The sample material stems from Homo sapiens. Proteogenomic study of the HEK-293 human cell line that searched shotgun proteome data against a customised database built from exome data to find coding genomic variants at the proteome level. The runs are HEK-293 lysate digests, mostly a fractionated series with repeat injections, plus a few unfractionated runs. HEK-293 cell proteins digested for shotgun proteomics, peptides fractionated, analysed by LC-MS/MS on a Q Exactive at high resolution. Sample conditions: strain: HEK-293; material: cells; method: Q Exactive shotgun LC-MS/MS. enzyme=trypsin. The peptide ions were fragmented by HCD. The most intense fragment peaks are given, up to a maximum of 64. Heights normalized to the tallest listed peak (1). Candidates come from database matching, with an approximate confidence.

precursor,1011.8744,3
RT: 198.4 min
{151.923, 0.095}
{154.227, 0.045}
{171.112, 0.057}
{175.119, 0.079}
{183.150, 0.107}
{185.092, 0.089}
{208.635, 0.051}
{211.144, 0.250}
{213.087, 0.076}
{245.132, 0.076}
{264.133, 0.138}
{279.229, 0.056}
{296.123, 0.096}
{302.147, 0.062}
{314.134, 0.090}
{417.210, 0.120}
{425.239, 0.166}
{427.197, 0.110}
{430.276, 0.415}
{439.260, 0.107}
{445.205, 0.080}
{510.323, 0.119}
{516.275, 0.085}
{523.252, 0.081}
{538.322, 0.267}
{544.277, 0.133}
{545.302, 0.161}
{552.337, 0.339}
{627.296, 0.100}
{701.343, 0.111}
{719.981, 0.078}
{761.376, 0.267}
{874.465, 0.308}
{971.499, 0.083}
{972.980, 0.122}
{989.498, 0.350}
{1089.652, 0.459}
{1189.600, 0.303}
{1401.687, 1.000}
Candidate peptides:
#1 PLVDLPLLLDPPSYVPDTVDLTDDALAR, 90%
Formula: C138H221N31O45
Theoretical neutral mass: 3032.5958 Da
Error: +1.8 ppm
Explained intensity: 78%
Cleavages seen: 12 of 27
Taxon: Homo sapiens
Order not fixed by the main ion series: P1-L2, V3-D4, P6-D10, P11-V15, P16-D17, T18-V19, T22-D23, A25-A27
Explained peaks:
  175.119 y1
  183.150 a2
  185.092 internal PS
  211.144 b2
  213.087 internal DP
  296.123 internal PDT-H2O
  314.134 internal PDT
  425.239 b4
  430.276 y4
  445.205 internal PPSY
  538.322 b5
  544.277 internal PPSYV
  545.302 y5
  552.337 internal PLLLD
  701.343 y13++
  761.376 y7
  874.465 y8
  972.980 y18++
  989.498 y9
  1089.652 b10
  1189.600 y11
  1401.687 y13